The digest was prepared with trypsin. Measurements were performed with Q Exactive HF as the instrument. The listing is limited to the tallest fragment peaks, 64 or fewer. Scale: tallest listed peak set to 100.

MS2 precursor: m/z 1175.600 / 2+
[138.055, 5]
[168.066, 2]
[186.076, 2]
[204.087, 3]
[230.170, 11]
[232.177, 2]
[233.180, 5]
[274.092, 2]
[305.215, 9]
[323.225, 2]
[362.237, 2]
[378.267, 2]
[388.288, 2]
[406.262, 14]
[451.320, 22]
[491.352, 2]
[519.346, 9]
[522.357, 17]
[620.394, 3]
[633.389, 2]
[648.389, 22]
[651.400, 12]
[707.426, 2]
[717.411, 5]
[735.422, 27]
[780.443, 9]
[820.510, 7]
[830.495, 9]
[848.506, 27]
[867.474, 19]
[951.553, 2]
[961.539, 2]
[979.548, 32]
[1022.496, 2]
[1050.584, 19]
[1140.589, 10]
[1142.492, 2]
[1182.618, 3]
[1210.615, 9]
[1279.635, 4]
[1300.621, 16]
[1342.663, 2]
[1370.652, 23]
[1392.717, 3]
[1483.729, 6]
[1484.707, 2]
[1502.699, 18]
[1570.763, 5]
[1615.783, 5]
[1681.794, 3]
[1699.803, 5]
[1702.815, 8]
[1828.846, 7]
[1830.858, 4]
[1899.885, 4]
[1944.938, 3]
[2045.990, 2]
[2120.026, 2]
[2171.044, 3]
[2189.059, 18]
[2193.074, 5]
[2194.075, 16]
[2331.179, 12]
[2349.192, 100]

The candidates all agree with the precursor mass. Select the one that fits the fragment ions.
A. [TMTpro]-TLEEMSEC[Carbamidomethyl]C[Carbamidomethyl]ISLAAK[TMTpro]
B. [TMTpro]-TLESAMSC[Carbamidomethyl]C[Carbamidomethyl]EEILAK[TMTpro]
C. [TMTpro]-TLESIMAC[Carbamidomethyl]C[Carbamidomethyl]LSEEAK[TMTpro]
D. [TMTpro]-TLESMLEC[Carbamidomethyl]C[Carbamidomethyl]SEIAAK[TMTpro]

[TMTpro]-TLESIMAC[Carbamidomethyl]C[Carbamidomethyl]LSEEAK[TMTpro], listed as C. Totals of matched b and y ions: 9 for A, 11 for B, 25 for C and 12 for D.

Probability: 0.99
Peak labels:
  979.548 b6
  848.506 b5
  735.422 b4
  1370.652 b9
  648.389 b3
  451.320 y1
  867.474 y5
  1050.584 b7
  1502.699 y10
  522.357 y2
  1300.621 y8
  406.262 b1
  651.400 y3
  1140.589 y7
  830.495 b5-18
  1210.615 b8
  519.346 b2
  780.443 y4
  305.215 whole tag
  1702.815 y12
  1828.846 b13
  820.510 a5
  1483.729 b10
  717.411 b4-18
  1570.763 b11
  1699.803 b12
  1615.783 y11
  1899.885 b14
  620.394 a3
  1182.618 a8
  1944.938 y14
  1681.794 b12-18
  707.426 a4
  378.267 a1
  491.352 a2
  951.553 a6
  961.539 b6-18
  633.389 y3-18